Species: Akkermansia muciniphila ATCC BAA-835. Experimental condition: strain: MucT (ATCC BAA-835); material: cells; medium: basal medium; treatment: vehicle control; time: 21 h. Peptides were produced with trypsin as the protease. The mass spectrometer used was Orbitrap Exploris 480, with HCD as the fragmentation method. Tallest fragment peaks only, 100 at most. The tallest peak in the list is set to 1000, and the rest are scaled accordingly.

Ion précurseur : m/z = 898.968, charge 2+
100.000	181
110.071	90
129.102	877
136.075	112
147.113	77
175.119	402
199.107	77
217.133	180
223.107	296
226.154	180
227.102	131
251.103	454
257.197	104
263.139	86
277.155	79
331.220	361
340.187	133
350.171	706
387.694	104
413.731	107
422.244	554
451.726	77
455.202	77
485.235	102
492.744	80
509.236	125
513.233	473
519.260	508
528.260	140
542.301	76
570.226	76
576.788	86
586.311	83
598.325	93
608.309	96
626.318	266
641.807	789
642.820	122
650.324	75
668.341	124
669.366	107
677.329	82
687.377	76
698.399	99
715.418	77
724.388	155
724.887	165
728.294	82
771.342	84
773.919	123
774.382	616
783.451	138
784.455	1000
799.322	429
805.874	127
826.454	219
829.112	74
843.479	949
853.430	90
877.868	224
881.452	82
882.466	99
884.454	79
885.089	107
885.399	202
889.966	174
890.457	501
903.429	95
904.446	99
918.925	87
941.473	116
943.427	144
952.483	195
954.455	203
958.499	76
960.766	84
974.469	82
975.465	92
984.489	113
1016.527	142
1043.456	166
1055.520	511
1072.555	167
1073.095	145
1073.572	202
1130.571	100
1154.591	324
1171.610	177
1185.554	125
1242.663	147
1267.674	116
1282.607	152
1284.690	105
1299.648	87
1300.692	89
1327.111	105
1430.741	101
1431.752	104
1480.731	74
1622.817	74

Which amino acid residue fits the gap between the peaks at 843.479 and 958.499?
The gap equals 115.020 and corresponds to aspartate (D), which has a residue mass of 115.027.

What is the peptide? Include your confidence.
SYVYIVNDQGVVERR (very high, 99%)

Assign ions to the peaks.
843.479: y7
350.171: b3
422.244: y7^2
1055.520: y9-17
890.457: p-17^2
513.233: b4
251.103: b2
175.119: y1
331.220: y2
1154.591: y10-17
223.107: a2
626.318: b5
826.454: y7-17
954.455: b8
1171.610: y10
889.966: p-18^2
1072.555: y9
724.887: y12^2 13C
724.388: y12^2
528.260: y9-17^2
773.919: y13^2
1267.674: y11-17
941.473: y8-17
136.075: immonium Y
413.731: y7-17^2
1284.690: y11
1431.752: y12-17 13C
1430.741: y12-17
698.399: y6-17
608.309: b5-18
598.325: a5
263.139: int YV
586.311: y10^2
277.155: int YI
715.418: y6
958.499: y8
542.301: y4-17
1622.817: b14